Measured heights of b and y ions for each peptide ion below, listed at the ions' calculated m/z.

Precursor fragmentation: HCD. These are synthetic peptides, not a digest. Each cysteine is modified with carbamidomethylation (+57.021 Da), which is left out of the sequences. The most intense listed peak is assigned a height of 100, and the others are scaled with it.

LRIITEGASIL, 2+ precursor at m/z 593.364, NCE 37
- 1054.625 = 9 <b10+>
- 941.541 = 100 <b9+>
- 854.509 = 41 <b8+>
- 783.472 = 47 <b7+>
- 726.451 = 35 <b6+>
- 597.408 = 10 <b5+>
- 496.361 = 17 <b4+>
- 471.274 = 7 <b9++>
- 392.240 = 4 <b7++>
- 270.192 = 5 <b2+>
- 245.186 = 13 <y2+>
- 132.102 = 22 <y1+>

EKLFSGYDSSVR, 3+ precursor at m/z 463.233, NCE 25
- 940.441 = 2 <b8+>
- 870.395 = 3 <y8+>
- 825.414 = 3 <b7+>
- 783.363 = 6 <y7+>
- 726.342 = 9 <y6+>
- 662.351 = 13 <b6+>
- 629.825 = 2 <y11++>
- 605.329 = 2 <b5+>
- 563.278 = 100 <y5+>
- 518.297 = 3 <b4+>
- 509.235 = 1 <y9++>
- 470.724 = 1 <b8++>
- 448.251 = 72 <y4+>
- 435.701 = 2 <y8++>
- 413.211 = 1 <b7++>
- 392.185 = 1 <y7++>
- 371.229 = 2 <b3+>
- 363.674 = 6 <y6++>
- 361.219 = 27 <y3+>
- 331.679 = 1 <b6++>
- 303.168 = 1 <b5++>
- 282.143 = 5 <y5++>
- 274.187 = 9 <y2+>
- 258.145 = 2 <b2+>
- 224.629 = 5 <y4++>
- 181.113 = 1 <y3++>
- 175.119 = 6 <y1+>

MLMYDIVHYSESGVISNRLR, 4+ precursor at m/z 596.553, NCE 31
- 1004.516 = 12 <y17++>
- 922.984 = 16 <y16++>
- 865.471 = 10 <y15++>
- 808.929 = 33 <y14++>
- 759.395 = 57 <y13++>
- 751.388 = 28 <y19+++>
- 713.693 = 100 <y18+++>
- 690.865 = 31 <y12++>
- 670.013 = 52 <y17+++>
- 645.379 = 2 <y5+>
- 615.659 = 19 <y16+++>
- 609.333 = 17 <y11++>
- 577.316 = 10 <y15+++>
- 565.817 = 3 <y10++>
- 539.622 = 5 <y14+++>
- 506.599 = 20 <y13+++>
- 501.296 = 4 <y9++>
- 376.172 = 3 <b3+>
- 245.132 = 40 <b2+>
- 175.119 = 6 <y1+>